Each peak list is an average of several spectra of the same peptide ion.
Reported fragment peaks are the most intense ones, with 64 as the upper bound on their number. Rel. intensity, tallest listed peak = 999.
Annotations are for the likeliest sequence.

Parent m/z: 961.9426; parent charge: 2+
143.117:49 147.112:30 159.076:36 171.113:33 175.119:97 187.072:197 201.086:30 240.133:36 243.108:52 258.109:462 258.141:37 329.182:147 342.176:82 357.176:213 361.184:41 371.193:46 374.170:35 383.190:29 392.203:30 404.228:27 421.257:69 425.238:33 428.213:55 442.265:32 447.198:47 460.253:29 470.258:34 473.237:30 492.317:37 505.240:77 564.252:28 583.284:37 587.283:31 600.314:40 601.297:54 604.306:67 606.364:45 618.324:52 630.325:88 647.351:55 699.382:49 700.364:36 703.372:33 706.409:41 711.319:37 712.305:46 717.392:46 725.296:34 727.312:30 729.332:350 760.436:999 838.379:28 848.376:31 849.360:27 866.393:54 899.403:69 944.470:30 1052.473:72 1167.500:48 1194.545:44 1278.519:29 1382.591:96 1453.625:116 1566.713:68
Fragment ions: 447.198: y4, 729.332: y7 +PAN, 866.393: y8 +H, 1052.473: y9 +W, 1167.500: y10 +D, 1382.591: y12 +SQ, 1453.625: y13 +A, 727.312: y13++, 1566.713: y14 +I, 187.072: b2 +GE, 258.109: b3 +A, 357.176: b4 +V, 470.258: b5 +I, 1194.545: b11, 711.319: y7-H2O, 712.305: y7-NH3, 848.376: y8-H2O, 849.360: y8-NH3, 1278.519: y11-NH3, 159.076: a2, 329.182: a4, 442.265: a5, 143.117: internal AV-CO, 171.113: internal AV, 201.086: internal EA, 564.252: internal PANHGS
First choice: GEAVIASQDWHPANHGSF
Conf.: high, 99%
Formula: C85H119N25O27
Calculated monoisotopic mass: 1921.8707 Da
Matched intensity: 47%
Cleavages seen: 10 of 17
From protein: Nicotinamidase (pncA, P21369)
Position in protein: 44-61

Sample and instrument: The sample material stems from Escherichia coli. Fragmentation type: HCD.